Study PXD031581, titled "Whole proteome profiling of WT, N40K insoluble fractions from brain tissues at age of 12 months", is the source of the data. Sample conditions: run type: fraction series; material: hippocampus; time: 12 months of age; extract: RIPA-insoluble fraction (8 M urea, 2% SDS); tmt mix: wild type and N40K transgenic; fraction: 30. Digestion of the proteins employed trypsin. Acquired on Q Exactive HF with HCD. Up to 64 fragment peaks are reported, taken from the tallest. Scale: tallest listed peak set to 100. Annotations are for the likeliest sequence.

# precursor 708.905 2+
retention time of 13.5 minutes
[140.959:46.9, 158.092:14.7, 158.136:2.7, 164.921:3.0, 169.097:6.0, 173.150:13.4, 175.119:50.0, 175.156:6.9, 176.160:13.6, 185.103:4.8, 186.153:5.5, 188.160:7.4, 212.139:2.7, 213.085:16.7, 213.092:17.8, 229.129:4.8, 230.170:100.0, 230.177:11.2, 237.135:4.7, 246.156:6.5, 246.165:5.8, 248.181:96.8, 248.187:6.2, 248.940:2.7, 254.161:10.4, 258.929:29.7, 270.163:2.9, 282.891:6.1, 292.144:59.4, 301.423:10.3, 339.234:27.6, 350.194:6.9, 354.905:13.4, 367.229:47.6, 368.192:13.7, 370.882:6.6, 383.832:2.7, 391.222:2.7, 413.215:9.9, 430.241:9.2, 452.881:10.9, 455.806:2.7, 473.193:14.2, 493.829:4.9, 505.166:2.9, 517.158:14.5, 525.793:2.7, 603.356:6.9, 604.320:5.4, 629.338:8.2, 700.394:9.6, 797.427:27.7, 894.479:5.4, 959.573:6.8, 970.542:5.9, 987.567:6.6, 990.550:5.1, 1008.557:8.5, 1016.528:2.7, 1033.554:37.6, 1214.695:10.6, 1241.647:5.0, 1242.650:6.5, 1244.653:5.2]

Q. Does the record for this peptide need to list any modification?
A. Yes, it has a TMT 6/10/11-plex tag on the N-terminus.

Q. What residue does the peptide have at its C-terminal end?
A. That is arginine (R).

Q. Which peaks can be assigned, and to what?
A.
175.119: y1 +R
246.156: y2 +A
430.241: y4 +PS
629.338: y6 +AQ
797.427: y8 +PA
525.793: y10++ +PR
367.229: b1 +[TMT6plex]-H
987.567: b7
158.092: y1-NH3
229.129: y2-NH3
413.215: y4-NH3
1033.554: y10-NH3
603.356: b3-NH3
970.542: b7-NH3
339.234: a1
959.573: a7
700.394: precursor-NH3++
368.192: int. PAAQ
230.170: cleaved tag

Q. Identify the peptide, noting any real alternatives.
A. [TMT6plex]-HPRPAAQPSAR
Estimated confidence: near certain, 99%